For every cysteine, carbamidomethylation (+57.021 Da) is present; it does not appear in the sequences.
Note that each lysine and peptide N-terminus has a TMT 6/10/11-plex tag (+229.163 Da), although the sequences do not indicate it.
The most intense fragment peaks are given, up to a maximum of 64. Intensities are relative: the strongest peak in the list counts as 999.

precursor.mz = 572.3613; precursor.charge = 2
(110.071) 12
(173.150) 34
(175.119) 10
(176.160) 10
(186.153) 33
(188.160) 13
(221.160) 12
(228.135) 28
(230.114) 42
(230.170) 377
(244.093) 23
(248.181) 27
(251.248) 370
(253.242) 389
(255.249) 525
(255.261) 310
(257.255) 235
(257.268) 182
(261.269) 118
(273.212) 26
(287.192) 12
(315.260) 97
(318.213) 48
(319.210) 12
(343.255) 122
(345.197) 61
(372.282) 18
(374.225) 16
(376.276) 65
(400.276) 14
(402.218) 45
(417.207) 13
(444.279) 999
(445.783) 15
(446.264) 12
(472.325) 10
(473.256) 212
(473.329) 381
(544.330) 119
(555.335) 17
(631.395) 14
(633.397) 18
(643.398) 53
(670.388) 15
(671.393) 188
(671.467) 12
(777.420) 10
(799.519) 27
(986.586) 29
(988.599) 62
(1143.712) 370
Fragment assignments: 376.276 y1 +K, 473.329 y2 +P, 671.467 y4 +VV, 799.519 y6 +GA, 345.197 b1 +D, 402.218 b2 +G, 473.256 b3 +A, 671.393 b5 +VV, 374.225 a2, 643.398 a5, 1143.712 p, 230.170 cleaved tag
Possible identities: {"DGAVVPK": "fairly high"}
Molecular formula: C46[13C]8H92N10[15N]2O14
Error: +1.3 ppm
Explained intensity: 31%
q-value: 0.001
From protein: S-adenosylmethionine synthase (A0A3Q2E5V5)
Position in protein: 184-190
Organism: Cyprinodon variegatus
Observed mass: 1142.708 Da
Order taken from the database: none

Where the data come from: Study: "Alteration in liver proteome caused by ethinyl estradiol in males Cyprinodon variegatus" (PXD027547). Species of origin: Cyprinodon variegatus. Enzymatic digestion was performed using trypsin. Run on LTQ Orbitrap Elite.